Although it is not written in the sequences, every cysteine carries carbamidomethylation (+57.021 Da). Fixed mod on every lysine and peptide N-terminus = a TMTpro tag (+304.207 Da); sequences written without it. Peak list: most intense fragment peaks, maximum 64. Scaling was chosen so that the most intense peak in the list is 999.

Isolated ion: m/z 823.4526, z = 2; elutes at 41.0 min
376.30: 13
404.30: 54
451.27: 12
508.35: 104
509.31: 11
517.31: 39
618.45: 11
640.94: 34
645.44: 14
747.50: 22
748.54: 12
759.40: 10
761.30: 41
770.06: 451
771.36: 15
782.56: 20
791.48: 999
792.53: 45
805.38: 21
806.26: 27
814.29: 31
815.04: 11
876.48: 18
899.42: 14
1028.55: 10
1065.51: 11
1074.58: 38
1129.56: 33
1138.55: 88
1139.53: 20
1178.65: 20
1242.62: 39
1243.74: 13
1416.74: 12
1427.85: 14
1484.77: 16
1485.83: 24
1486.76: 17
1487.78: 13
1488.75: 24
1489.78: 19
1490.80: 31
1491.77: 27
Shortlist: {"VITEEM(+15.99)N(+0.98)GK": 0.99}
Mods: oxidation on M6 and deamidation on N7
Calculated monoisotopic mass: 1644.8890 Da
Precursor error: +1.0 ppm
Explained intensity: 20%
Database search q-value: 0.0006
Precursor neutral mass: 1644.891 Da
Interpreted peaks: 376.30 a1, 404.30 b1, 508.35 y2, 509.31 y2+i, 517.31 b2, 618.45 b3, 747.50 b4, 748.54 b4+i, 876.48 b5, 1129.56 y7, 1138.55 b7, 1139.53 b7+i, 1178.65 b8-17, 1242.62 y8, 1243.74 y8+i

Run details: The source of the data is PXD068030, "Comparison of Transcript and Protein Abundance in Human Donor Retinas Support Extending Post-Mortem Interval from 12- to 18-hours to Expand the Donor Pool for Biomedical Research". Source organism: Homo sapiens. Sample details: material: retina (macular punch inferior to fovea); mixed in multiplex: post-mortem interval 12 h and 18 h, 7 donors; fraction: high pH fraction 21% acetonitrile. Enzyme used for proteolysis: trypsin. MS/MS on Orbitrap Eclipse, fragmentation by CID. Low-resolution MS/MS; allow 0.5 m/z on fragment masses.